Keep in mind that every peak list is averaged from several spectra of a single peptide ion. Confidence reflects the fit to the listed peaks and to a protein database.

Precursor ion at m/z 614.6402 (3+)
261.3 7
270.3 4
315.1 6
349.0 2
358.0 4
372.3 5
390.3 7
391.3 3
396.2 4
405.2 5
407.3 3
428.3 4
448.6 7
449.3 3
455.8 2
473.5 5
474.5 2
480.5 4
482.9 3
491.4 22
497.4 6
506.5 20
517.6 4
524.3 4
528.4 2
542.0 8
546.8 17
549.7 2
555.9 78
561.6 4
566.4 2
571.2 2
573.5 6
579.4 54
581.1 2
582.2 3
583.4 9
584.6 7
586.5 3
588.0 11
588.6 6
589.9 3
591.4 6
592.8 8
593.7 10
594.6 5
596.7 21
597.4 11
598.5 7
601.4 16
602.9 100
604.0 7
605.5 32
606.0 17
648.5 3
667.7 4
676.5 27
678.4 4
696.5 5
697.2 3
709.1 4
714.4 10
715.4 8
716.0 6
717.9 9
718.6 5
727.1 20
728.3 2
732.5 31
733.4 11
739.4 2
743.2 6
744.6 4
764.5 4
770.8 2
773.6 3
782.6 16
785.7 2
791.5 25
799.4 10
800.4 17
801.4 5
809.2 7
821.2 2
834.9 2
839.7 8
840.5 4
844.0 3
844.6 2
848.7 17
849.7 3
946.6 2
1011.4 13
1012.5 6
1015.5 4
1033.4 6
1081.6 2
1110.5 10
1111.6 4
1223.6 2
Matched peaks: y2 261.3, y3 390.3, y4 491.4, b9 2+ 506.5, b10-H2O 2+ 546.8, b10 2+ 555.9, y5-H2O 601.4, b12 2+ 676.5, y6-H2O 714.4, b13-H2O 2+ 717.9, b13 2+ 727.1, y6 732.5, y6 iso1 733.4, b14-H2O 2+ 782.6, b14 2+ or b7-H2O 791.5, b15-H2O 2+ 839.7, b15 2+ 848.7, y8 946.6, b9 1011.4, b9 iso1 1012.5, b10 1110.5, b10 iso1 1111.6, b11 1223.6
Putative IDs:
#1 HPNIM[Oxidation]SLSDVLQTENK: 0.99
Mods: oxidation on M5 | Elemental formula: C77H128N22O28S | Calculated monoisotopic mass: 1840.8989 Da | Cleavages seen: 8 of 15 | From protein: Serine/threonine-protein kinase pef1 (pef1, O74456) | Location: 58-73 | Protein's organism: Schizosaccharomyces pombe

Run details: The analysed material came from Schizosaccharomyces pombe. Fragment ions were generated by CID. Fragments were measured at unit resolution, so match them within 0.5 m/z.